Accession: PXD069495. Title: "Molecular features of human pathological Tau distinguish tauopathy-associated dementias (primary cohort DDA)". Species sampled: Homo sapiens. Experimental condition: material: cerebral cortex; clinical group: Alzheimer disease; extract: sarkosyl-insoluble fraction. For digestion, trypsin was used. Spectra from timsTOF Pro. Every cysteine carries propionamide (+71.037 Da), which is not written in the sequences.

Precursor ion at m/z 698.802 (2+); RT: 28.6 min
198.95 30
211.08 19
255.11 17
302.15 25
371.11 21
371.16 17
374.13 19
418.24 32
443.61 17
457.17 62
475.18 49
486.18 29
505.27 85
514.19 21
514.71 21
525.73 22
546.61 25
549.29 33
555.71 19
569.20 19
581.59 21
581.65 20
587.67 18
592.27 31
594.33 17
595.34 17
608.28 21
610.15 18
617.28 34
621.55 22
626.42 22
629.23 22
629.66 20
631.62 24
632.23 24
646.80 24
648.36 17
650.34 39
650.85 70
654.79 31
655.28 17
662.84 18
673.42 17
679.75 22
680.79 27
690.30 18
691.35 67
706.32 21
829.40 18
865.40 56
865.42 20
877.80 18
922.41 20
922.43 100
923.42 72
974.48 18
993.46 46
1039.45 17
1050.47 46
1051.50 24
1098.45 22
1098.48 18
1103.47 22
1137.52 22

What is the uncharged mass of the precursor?
Neutral mass: 1395.589 Da; formula: (m/z − 1.00728) × 2.

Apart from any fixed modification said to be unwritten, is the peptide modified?
No modification to report.

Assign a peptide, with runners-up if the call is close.
SGDSGAGCWSVSGR (99%)

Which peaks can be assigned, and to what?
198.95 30 n/a
211.08 19 n/a
255.11 17 n/a
302.15 25 y3-NH3
371.11 21 n/a
371.16 17 n/a
374.13 19 n/a
418.24 32 y4
443.61 17 n/a
457.17 62 b6-H2O
475.18 49 b6
486.18 29 n/a
505.27 85 y5
514.19 21 b7-H2O
514.71 21 n/a
525.73 22 y10++
546.61 25 n/a
549.29 33 n/a
555.71 19 n/a
569.20 19 n/a
581.59 21 n/a
581.65 20 n/a
587.67 18 n/a
592.27 31 n/a
594.33 17 n/a
595.34 17 n/a
608.28 21 n/a
610.15 18 n/a
617.28 34 n/a
621.55 22 n/a
626.42 22 n/a
629.23 22 n/a
629.66 20 n/a
631.62 24 n/a
632.23 24 n/a
646.80 24 n/a
648.36 17 n/a
650.34 39 n/a
650.85 70 n/a
654.79 31 n/a
655.28 17 y13++
662.84 18 n/a
673.42 17 n/a
679.75 22 n/a
680.79 27 n/a
690.30 18 precursor-NH3++
691.35 67 y6
706.32 21 n/a
829.40 18 n/a
865.40 56 y7
865.42 20 n/a
877.80 18 n/a
922.41 20 n/a
922.43 100 y8
923.42 72 n/a
974.48 18 n/a
993.46 46 y9
1039.45 17 n/a
1050.47 46 y10
1051.50 24 n/a
1098.45 22 n/a
1098.48 18 n/a
1103.47 22 n/a
1137.52 22 y11

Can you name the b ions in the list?
b6.

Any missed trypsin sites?
Missed cleavages: none.

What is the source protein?
Tripeptidyl-peptidase 1 (TPP1, O14773), residues 358 to 371.

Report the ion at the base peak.
m/z 922.43 represents y8, namely the last 8 residues (GCWSVSGR), charge 1+.